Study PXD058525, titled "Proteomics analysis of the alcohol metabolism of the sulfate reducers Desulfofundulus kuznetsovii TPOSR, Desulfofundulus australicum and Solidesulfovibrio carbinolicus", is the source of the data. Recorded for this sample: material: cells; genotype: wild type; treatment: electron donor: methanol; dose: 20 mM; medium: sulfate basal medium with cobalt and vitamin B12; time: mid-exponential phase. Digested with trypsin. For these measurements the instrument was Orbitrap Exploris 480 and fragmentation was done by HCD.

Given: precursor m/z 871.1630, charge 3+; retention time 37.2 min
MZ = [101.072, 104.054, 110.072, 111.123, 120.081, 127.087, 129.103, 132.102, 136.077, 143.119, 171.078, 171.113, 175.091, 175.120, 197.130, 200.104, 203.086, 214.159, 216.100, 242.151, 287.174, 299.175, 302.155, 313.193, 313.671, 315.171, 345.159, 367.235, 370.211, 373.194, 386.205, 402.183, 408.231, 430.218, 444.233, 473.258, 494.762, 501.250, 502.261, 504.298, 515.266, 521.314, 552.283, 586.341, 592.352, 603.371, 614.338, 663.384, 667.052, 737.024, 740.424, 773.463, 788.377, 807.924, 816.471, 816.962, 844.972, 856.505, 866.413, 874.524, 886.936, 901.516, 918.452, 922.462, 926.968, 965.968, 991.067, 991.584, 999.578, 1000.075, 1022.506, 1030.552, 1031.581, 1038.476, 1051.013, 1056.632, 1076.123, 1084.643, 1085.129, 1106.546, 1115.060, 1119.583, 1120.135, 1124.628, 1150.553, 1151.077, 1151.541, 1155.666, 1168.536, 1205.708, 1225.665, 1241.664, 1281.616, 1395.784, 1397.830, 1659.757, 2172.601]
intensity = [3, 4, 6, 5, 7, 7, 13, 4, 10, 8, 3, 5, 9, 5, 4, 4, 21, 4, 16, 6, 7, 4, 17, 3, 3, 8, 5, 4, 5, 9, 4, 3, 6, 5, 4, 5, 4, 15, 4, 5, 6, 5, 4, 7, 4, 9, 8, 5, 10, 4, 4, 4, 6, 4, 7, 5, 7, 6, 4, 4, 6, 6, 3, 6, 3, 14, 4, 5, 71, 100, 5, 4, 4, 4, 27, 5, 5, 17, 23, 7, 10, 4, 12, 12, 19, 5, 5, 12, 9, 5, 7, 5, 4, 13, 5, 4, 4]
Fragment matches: y4 at 408.23, y5 at 521.31, y6 at 592.35, y7 at 663.38, y11 at 1124.63, y12 at 1225.67, y14 at 1395.78, y16 2+ at 816.47, y17 2+ at 844.97, y18 2+ at 901.52, y20 2+ at 999.58, y22 2+ at 1084.64, y23 2+ at 1120.14, y24 2+ at 1155.67, b2 at 203.09, b3 at 302.16, b4 at 373.19, b5 at 444.23, b6 at 501.25, b7 at 614.34, y1-H2O at 129.10, y20-NH3 2+ at 991.07, y22-NH3 2+ at 1076.12, a2 at 175.09, a6 at 473.26, a7 at 586.34, internal AAG at 200.10, internal VAA at 242.15, internal VAAG at 299.18, internal GIPV at 367.24, internal PVLGH at 504.30, Q immonium at 101.07, M immonium at 104.05, H immonium at 110.07, F immonium at 120.08, y20 2+ isotope at 1000.08
Interpretation: AMVAAGIPVLGHVGLTPQHVAALGGFK
Match probability: 0.99
Close rivals: none close
Precursor mass error: +7.8 ppm | Matched intensity: 53% | Cleavages seen: 16 of 26 | Observed mass: 2610.467 Da | Order taken from the database: A1-M2, P8-V9, H12-V13, G14-L15, P17-V20, G24-K27